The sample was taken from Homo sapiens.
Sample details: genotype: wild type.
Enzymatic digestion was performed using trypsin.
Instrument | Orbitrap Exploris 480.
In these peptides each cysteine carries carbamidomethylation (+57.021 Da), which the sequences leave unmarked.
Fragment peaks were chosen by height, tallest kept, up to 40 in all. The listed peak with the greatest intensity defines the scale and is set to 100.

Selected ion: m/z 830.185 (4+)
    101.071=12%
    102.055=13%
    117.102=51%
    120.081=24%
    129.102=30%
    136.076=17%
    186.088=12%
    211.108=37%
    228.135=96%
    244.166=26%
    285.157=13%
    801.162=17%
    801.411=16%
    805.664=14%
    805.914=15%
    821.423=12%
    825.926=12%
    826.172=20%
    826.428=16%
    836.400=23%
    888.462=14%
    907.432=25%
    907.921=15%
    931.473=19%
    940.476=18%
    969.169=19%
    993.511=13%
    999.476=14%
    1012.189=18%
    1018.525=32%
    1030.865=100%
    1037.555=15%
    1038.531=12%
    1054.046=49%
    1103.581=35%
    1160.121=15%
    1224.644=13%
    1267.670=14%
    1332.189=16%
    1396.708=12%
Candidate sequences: unidentified